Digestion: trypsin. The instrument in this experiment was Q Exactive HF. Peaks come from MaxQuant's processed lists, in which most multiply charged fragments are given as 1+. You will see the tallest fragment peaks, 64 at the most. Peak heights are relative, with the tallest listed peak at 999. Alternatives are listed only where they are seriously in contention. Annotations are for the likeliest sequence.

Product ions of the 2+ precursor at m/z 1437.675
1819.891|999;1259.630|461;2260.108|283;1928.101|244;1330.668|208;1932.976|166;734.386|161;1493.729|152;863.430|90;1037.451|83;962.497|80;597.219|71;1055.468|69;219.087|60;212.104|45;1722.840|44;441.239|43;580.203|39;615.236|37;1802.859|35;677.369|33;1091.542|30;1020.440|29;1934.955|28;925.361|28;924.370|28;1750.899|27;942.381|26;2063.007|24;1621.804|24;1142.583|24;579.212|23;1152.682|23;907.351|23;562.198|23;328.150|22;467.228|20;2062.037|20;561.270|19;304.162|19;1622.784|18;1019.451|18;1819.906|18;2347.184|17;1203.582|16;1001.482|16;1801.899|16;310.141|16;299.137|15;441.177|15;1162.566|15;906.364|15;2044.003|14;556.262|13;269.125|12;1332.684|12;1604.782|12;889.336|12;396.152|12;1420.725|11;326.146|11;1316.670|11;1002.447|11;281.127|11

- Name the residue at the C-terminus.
  The residue is arginine (R).

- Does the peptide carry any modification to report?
  No.

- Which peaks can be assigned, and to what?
  304.162 -> y2, 467.228 -> y3, 677.369 -> y5, 734.386 -> y6, 863.430 -> y7, 962.497 -> y8, 1091.542 -> y9, 1162.566 -> y10, 1259.630 -> y11, 1330.668 -> y12, 1493.729 -> y13, 1621.804 -> y14, 1722.840 -> y15, 1819.891 -> y16, 1932.976 -> y17, 2062.037 -> y18, 2260.108 -> y20, 441.177 -> b5, 615.236 -> b7, 942.381 -> b10, 1055.468 -> b11, 1801.899 -> y16-H2O, 1802.859 -> y16-NH3, 2044.003 -> y18-H2O, 924.370 -> b10-H2O, 925.361 -> b10-NH3, 1037.451 -> b11-H2O, 212.104 -> internal PN, 269.125 -> internal GPN, 281.127 -> internal PNS-H2O, 299.137 -> internal PNS, 310.141 -> internal PTE-H2O, 326.146 -> internal GGPN, 328.150 -> internal PTE, 441.239 -> internal PTEL, 561.270 -> internal PTQYA

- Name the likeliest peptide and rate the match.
  - DGGPNSSPTELPTQYAPAEVEGPLYER (confident, 99%)

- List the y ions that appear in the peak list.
  y2, y3, y5, y6, y7, y8, y9, y10, y11, y12, y13, y14, y15, y16, y17, y18 and y20.